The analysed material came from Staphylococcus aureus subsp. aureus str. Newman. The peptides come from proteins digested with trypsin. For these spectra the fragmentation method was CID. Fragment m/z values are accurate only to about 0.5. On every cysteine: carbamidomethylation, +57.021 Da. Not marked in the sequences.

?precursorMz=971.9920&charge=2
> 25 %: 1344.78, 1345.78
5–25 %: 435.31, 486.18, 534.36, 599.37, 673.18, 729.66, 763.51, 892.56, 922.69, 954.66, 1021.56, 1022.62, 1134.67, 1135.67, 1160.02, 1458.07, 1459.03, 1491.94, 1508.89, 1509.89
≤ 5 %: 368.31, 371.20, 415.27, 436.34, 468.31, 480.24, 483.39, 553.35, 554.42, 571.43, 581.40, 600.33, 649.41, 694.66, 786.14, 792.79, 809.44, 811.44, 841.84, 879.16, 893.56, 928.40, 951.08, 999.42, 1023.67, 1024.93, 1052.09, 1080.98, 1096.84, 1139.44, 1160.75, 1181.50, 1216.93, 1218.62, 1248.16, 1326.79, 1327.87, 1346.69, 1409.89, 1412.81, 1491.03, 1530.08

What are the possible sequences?
ADIDALPILEENDVPYR
Conf.: very strong, 99%

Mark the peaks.
y3 at 435.31, y4 at 534.36, y5 at 649.41, y6 at 763.51, y7 at 892.56, y8 at 1021.56, y9 at 1134.67, y11 at 1344.78, y12^2+ at 729.66, y15^2+ at 879.16, b4 at 415.27, b5 at 486.18, b6 at 599.37, b8 at 809.44, b9 at 922.69, b13 at 1409.89, b14 at 1508.89, y11-18 at 1326.79, b5-18 at 468.31, b6-18 at 581.40, a6 at 571.43, y3 iso1 at 436.34, b6 iso1 at 600.33, y7 iso1 at 893.56, y8 iso1 at 1022.62, y9 iso1 at 1135.67, y11 iso1 at 1345.78, b14 iso1 at 1509.89

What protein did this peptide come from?
Uncharacterized hydrolase SAV1398 (SAV1398, Q99U87), residues 66 to 82.